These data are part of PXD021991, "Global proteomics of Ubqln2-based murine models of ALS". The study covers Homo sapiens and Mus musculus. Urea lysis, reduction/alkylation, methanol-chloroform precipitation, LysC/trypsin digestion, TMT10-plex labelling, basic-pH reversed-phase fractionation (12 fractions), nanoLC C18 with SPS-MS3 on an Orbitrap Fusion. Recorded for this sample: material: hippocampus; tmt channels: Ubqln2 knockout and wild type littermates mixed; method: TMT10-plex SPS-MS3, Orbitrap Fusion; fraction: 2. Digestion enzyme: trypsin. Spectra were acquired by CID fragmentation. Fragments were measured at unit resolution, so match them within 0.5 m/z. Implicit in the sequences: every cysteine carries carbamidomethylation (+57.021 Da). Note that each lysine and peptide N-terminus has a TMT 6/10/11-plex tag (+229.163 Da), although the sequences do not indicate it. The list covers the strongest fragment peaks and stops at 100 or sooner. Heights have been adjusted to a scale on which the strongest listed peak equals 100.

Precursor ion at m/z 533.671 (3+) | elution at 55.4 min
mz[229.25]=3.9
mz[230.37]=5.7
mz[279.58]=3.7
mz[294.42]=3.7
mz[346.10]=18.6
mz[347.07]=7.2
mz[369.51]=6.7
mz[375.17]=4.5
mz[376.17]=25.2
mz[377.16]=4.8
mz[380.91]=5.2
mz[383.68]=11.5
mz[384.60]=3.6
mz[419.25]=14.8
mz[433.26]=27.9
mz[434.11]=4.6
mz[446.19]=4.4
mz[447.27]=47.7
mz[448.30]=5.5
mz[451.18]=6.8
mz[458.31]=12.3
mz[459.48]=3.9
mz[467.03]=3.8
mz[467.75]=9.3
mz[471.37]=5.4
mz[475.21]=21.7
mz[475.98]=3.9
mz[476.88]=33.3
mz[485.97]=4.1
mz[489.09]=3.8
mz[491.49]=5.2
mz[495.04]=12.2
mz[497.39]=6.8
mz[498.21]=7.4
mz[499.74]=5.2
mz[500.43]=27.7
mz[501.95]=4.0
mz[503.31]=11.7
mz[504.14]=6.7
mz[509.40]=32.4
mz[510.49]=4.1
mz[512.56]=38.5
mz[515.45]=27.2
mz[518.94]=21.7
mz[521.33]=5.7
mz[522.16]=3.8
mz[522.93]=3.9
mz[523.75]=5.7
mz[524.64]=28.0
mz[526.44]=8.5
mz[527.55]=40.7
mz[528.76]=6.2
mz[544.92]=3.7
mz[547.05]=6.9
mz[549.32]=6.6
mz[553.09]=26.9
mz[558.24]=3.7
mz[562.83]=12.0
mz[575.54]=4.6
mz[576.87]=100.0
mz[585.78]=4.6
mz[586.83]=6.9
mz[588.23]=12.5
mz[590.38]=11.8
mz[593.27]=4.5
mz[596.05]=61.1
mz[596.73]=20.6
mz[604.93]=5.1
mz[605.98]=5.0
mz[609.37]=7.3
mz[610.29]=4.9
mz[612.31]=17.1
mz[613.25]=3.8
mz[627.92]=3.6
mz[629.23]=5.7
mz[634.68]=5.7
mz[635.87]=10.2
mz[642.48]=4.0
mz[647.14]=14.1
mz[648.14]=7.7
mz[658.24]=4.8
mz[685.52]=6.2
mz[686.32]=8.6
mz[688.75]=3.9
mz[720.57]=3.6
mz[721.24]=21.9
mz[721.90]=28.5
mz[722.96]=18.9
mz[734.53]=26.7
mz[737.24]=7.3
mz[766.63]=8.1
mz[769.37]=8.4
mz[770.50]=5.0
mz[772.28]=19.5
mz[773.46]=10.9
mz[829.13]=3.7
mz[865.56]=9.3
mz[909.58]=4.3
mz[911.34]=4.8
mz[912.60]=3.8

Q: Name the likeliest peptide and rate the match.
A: RGLPLVSAEAK
Conf.: strong

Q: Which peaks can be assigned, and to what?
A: 576.87 (b9²⁺), 447.27 (y2), 527.55 (precursor-H2O³⁺), 512.56 (b8²⁺), 476.88 (b7²⁺), 433.26 (b6²⁺), 734.53 (y5), 376.17 (y1), 612.31 (b10²⁺), 647.14 (y4), 503.31 (b8-H2O²⁺), 383.68 (b5²⁺), 865.56 (b6), 467.75 (b7-H2O²⁺), 766.63 (b5), 648.14 (y4 13C), 448.30 (y2 13C), 377.16 (y1 13C)

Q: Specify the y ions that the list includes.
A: y1, y2, y4 and y5.